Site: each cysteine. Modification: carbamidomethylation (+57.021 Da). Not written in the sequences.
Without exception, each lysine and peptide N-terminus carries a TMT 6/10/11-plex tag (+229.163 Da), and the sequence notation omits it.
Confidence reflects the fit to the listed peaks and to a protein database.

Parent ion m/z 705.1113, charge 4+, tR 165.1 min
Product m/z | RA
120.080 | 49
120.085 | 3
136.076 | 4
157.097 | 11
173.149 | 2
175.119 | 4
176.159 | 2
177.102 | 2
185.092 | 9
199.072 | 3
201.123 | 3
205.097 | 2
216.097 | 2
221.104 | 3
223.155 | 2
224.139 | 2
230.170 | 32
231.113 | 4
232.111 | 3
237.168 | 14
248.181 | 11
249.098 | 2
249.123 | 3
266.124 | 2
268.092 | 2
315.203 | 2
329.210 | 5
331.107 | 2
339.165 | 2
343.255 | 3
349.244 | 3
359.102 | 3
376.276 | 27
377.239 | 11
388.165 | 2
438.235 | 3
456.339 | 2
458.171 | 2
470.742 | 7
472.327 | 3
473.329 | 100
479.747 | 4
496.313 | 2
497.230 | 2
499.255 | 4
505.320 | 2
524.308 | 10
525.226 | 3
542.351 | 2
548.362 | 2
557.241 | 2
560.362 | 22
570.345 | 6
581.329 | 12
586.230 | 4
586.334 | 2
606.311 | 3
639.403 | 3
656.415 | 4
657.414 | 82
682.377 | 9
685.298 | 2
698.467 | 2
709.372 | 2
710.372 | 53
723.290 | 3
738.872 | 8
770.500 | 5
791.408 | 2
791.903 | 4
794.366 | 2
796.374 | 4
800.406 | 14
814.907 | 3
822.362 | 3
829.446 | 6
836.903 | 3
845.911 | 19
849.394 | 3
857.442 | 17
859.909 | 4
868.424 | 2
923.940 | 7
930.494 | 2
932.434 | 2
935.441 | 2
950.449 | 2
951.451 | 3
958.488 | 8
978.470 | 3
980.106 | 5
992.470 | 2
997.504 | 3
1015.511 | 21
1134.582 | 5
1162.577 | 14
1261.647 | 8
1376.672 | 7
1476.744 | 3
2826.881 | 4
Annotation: 376.276 (y1), 473.329 (y2), 237.168 (y2++), 560.362 (y3), 657.414 (y4), 329.210 (y4++), 770.500 (y5), 377.239 (b1), 524.308 (b2), 581.329 (b3), 710.372 (b4), 857.442 (b5), 958.488 (b6), 1015.511 (b7), 1162.577 (b8), 1261.647 (b9), 1376.672 (b10), 542.351 (y3-H2O), 639.403 (y4-H2O), 997.504 (b7-H2O), 349.244 (a1), 496.313 (a2), 682.377 (a4), 829.446 (a5), 930.494 (a6), 1134.582 (a8), 157.097 (internal PS-CO), 177.102 (internal FG-CO), 185.092 (internal PS), 205.097 (internal FG), 231.113 (internal FT-H2O), 249.123 (internal FT), 266.124 (internal QH), 388.165 (internal CVQ), 525.226 (internal CVQH), 120.080 (immonium F), 230.170 (intact tag)
Candidates, best first: {"FFGEFTGFVDM[Oxidation]CVQHIPSPK": "firm, 99%"}
Modifications: oxidation on M11; Molecular formula: C125[13C]8H195N27[15N]2O34S2; Calculated mass: 2816.4072 Da; Bonds covered: 15 of 19; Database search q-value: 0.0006; Source protein: 116 kDa U5 small nuclear ribonucleoprotein component (EFTUD2, Q15029); Protein's organism: Homo sapiens; Order taken from the database: M11-H15

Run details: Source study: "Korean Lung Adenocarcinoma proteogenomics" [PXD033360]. Material from Homo sapiens was analysed. Sample details: material: lung tissue; clinical group: never-smoker lung adenocarcinoma without EGFR or ALK alteration; extract: tryptic peptides, high-pH reversed-phase fraction, global proteome; fraction: 22. Protein digestion was performed with trypsin. Acquired on Q Exactive with HCD.